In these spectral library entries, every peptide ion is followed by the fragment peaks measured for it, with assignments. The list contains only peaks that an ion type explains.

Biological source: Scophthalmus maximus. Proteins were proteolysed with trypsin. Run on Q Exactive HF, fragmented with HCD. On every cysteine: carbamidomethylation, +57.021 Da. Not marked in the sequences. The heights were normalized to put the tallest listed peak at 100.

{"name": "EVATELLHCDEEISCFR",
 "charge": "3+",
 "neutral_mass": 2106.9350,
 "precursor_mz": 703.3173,
 "mz": [110.07,120.08,175.12,201.12,229.12,569.25,676.77,682.33,733.32,789.86,811.37,845.38,845.88,854.38,904.90,931.92,940.42,1055.46,1215.48,1279.57],
 "intensity": [24,48,19,91,26,64,56,49,28,30,17,21,24,35,52,20,100,16,36,20],
 "annotation": ["imm. H","imm. F","y1","a2","b2","y4","y10++","y5","y11++","y12++","y6","y13-H2O++","y13-NH3++","y13++","y14++","y15-NH3++","y7","y8","y9","b11-H2O"]}
Match confidence: high

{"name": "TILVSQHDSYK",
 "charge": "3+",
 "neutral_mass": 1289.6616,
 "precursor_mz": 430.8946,
 "mz": [110.07,129.10,130.09,136.08,147.11,185.16,187.14,197.13,213.16,215.14,253.09,397.21,432.70,468.18,482.23,512.24,538.77,777.36,846.37,864.38,963.45],
 "intensity": [4,14,5,4,10,73,100,2,22,19,2,4,18,3,14,5,21,3,3,45,7],
 "annotation": ["imm. H","y1-H2O","y1-NH3","imm. Y","y1","internal-LV-CO","a2","b2-H2O","internal-LV","b2","internal-HD","y3","y7++","internal-SQHD","y8++","y4","y9++","y6","y7-H2O","y7","y8"]}
Match confidence: high

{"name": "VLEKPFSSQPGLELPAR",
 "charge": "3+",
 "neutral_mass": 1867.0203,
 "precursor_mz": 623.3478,
 "mz": [120.08,155.08,175.12,185.16,213.16,216.10,268.17,343.21,397.21,426.75,456.29,499.77,585.34,698.42,755.44,801.44,828.44,828.93,852.49,870.46,888.49,963.52,1016.54],
 "intensity": [29,16,12,35,23,6,6,17,5,64,19,5,35,18,32,5,5,6,100,8,10,5,18],
 "annotation": ["imm. F","internal-PG","y1","a2","b2","internal-SQ","internal-PGL","y3","internal-PGLE","y8++","y4","b9-H2O++","y5","y6","y7","b7","y15++","y15++ isotope","y8","b8-H2O","b8","y9-NH3","b9"]}
Match confidence: high

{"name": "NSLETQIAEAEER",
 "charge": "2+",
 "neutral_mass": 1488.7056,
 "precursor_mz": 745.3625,
 "mz": [174.09,175.12,184.07,202.08,215.14,230.11,243.13,287.17,297.16,298.14,304.16,315.17,433.20,444.21,504.24,527.24,633.28,635.82,656.29,704.32,736.36,736.85,786.40,817.41,928.44,945.47,1046.51,1157.55,1158.54,1175.55,1288.63],
 "intensity": [15,21,6,37,9,8,14,8,23,6,17,45,9,17,25,9,25,6,6,100,10,7,6,72,10,49,100,19,11,81,21],
 "annotation": ["a2","y1","b2-H2O","b2","internal-LE-CO","internal-TQ","internal-LE","a3","b3-H2O","b3-NH3","y2","b3","y3","b4","y4","b5-H2O","y5","y11-H2O++","b6-NH3","y6","precursor-H2O++","precursor-NH3++","b7","y7","y8-NH3","y8","y9","y10-H2O","y10-NH3","y10","y11"]}
Match confidence: high

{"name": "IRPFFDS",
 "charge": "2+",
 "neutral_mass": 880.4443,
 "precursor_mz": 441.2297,
 "mz": [120.08,203.07,217.13,221.08,235.11,245.13,253.17,263.10,267.15,270.19,295.15,331.20,350.14,368.15,388.71,392.20,410.17,486.32,507.22,514.31,548.30,594.26,612.26,633.39,661.38,750.36,768.36,776.41],
 "intensity": [81,41,17,44,4,25,87,19,2,49,2,4,7,2,4,8,4,18,29,71,2,6,10,56,66,4,3,100],
 "annotation": ["imm. F","y2-H2O","internal-PF-CO","y2","internal-FD-CO","internal-PF","b2-NH3","internal-FD","internal-FF-CO","b2","internal-FF","b5++","y3-H2O","y3","b6++","internal-PFF","internal-FFD","a4","internal-PFFD","b4","internal-RPFF","y5-H2O","y5","a5","b5","y6-H2O","y6","b6"]}
Match confidence: high